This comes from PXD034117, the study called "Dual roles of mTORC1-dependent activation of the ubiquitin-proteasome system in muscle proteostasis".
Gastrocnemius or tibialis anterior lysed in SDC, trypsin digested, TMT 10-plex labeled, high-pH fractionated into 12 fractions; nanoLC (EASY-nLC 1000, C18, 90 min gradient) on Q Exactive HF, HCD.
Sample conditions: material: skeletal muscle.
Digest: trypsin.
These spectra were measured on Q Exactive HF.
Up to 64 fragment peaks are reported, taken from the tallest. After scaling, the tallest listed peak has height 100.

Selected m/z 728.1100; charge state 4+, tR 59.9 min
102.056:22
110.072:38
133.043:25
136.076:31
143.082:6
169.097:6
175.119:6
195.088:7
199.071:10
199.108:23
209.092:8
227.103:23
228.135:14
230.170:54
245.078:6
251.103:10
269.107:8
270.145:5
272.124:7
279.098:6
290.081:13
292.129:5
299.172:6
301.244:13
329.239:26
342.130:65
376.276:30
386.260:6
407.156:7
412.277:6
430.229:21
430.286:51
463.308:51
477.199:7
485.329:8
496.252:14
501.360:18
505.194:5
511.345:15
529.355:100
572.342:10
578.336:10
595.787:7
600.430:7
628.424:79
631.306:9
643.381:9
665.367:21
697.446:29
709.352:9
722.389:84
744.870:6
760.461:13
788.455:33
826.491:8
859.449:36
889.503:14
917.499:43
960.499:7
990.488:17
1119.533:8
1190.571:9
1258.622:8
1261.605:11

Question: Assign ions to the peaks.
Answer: y1 at 376.276; y2 at 463.308; y3 at 578.336; y4 at 665.367; y5 at 722.389; y6 at 859.449; y6++ at 430.229; y7 at 990.488; y8 at 1119.533; y9 at 1190.571; y9++ at 595.787; y10 at 1261.605; y10++ at 631.306; y12++ at 709.352; y13++ at 744.870; b1 at 329.239; b2 at 430.286; b3 at 529.355; b4 at 628.424; b5 at 788.455; b6 at 917.499; b9 at 1258.622; b2-H2O at 412.277; b3-H2O at 511.345; a1 at 301.244; a3 at 501.360; a4 at 600.430; a5 at 760.461; a6 at 889.503; internal AA at 143.082; internal HG at 195.088; internal EP-CO at 199.108; internal EP-H2O at 209.092; internal EP at 227.103; internal AGV at 228.135; internal ED at 245.078; internal DY-CO at 251.103; internal MH at 269.107; internal AAE at 272.124; internal DY at 279.098; internal C[Carbamidomethyl]E at 290.081; internal YAG at 292.129; internal AGVA at 299.172; internal PED at 342.130; internal DYAG at 407.156; internal PEDY at 505.194; immonium E at 102.056; immonium H at 110.072; immonium C(cam) at 133.043; immonium Y at 136.076; intact tag at 230.170

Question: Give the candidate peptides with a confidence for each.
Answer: [TMT6plex]-VTVVC[Carbamidomethyl]EPEDYAGVAAEMHGSDSK[TMT6plex]
Posterior probability: 99%